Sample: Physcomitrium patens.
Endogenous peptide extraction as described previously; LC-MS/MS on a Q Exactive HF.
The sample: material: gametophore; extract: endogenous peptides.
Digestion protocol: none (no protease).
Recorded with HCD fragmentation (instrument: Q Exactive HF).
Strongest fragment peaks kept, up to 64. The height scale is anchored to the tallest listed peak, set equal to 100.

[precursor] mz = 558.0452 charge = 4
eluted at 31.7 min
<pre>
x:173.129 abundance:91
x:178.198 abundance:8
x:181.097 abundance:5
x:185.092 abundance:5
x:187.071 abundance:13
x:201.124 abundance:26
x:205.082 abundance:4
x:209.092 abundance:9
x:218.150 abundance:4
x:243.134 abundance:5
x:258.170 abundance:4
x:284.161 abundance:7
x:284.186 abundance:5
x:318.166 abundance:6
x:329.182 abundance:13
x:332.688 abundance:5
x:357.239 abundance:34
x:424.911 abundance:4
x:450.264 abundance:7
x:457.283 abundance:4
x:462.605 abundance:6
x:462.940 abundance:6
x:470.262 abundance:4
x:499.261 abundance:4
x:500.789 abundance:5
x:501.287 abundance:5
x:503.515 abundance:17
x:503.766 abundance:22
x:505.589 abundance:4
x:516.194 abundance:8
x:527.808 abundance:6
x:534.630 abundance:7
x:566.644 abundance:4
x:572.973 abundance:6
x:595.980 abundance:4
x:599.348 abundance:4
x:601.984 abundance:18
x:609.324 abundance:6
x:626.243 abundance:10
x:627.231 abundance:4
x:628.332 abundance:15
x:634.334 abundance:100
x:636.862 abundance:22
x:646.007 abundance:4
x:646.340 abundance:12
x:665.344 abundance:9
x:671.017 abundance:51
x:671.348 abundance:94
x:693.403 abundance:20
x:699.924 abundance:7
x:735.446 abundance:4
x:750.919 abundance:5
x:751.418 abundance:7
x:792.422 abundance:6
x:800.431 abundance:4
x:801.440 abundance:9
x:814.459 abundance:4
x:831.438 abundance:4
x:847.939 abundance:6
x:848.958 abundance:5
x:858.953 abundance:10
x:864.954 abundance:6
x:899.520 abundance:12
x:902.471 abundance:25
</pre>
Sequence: SIQPSDTDLGSKTPKEVKIEG
ID confidence: very high
PTMs: none
Molecular formula: C95H161N25O36
Calculated monoisotopic mass: 2228.1536 Da
Mass error: -0.9 ppm
Intensity explained: 53%
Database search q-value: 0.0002
Residues whose order the peaks leave open: S1-I2, G10-K12, P14-K18, E20-G21
Assignments: 173.129 = a2, 185.092 = int(PS), 187.071 = y2-H2O, 201.124 = b2, 205.082 = y2, 243.134 = int(IE), 318.166 = y3, 329.182 = b3, 424.911 = y12^3, 450.264 = y8^2, 462.605 = y13^3, 462.940 = y13^3 13C, 500.789 = y9^2, 501.287 = y9^2 13C, 516.194 = int(PSDTD), 534.630 = y15^3, 572.973 = y16^3, 599.348 = y11-H2O^2, 601.984 = y17^3, 634.334 = y18^3, 636.862 = y12^2, 693.403 = y13^2, 750.919 = y14^2, 751.418 = y14^2 13C, 801.440 = y15^2, 858.953 = y16^2, 899.520 = y8, 902.471 = y17^2